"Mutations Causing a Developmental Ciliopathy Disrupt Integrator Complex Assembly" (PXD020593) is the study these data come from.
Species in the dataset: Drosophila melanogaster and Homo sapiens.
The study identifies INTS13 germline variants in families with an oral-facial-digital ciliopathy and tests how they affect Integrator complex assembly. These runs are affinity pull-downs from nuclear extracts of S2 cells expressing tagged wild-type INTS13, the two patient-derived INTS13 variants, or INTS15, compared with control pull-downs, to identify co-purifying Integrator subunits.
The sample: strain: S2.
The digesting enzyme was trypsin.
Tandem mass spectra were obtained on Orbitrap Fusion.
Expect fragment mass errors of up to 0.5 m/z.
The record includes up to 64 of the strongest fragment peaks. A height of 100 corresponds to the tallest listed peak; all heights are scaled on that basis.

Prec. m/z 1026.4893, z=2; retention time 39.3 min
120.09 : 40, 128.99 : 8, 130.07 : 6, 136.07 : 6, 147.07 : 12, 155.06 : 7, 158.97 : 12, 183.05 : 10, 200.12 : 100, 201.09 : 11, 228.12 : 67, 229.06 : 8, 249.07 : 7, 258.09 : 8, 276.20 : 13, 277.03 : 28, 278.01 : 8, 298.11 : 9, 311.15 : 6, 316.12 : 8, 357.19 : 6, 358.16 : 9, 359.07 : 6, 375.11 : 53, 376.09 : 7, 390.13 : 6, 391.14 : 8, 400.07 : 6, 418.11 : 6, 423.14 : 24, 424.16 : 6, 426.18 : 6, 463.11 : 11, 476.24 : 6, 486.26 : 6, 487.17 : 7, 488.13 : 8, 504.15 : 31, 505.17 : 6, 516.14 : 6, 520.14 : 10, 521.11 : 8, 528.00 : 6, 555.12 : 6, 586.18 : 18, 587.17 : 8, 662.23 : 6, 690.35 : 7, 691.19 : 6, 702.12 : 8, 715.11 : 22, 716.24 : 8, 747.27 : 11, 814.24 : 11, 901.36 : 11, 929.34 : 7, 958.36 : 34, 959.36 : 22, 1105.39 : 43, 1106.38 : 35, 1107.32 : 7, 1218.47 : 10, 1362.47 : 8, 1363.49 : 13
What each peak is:
m/z 147.07: y1 +K
m/z 276.20: y2 +E
m/z 423.14: y3 +F
m/z 586.18: y4 +Y
m/z 715.11: y5 +E
m/z 814.24: y6 +V
m/z 901.36: y7 +S
m/z 958.36: y8 +G
m/z 1105.39: y9 +F
m/z 1218.47: y10 +I
m/z 1362.47: y12 +GS
m/z 228.12: b2 +NI
m/z 375.11: b3 +F
m/z 504.15: b4 +E
m/z 690.35: b5 +W
m/z 747.27: b6 +G
m/z 128.99: y1-18
m/z 258.09: y2-18
m/z 357.19: b3-18
m/z 358.16: b3-17
m/z 486.26: b4-18
m/z 487.17: b4-17
m/z 929.34: b8-18
m/z 200.12: a2
m/z 476.24: a4
m/z 662.23: a5
m/z 120.09: Imm-F
m/z 136.07: Imm-Y
m/z 158.97: Imm-W
m/z 376.09: b3 isotope
m/z 424.16: y3 isotope
m/z 505.17: b4 isotope
m/z 587.17: y4 isotope
m/z 716.24: y5 isotope
m/z 959.36: y8 isotope
m/z 1106.38: y9 isotope
Candidate: NIFEWGSIFGSVEYFEK
Reliability: very high, 99%
Lower-ranked matches: none in contention
Mods: none | Precursor mass error: -1.8 ppm | Share of listed intensity explained: 75% | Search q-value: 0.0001 | From protein: Integrator complex subunit 8 (IntS8, A1ZAK1) | Residues: 417-433 | Taxon: Drosophila melanogaster | Precursor neutral mass: 2050.964 Da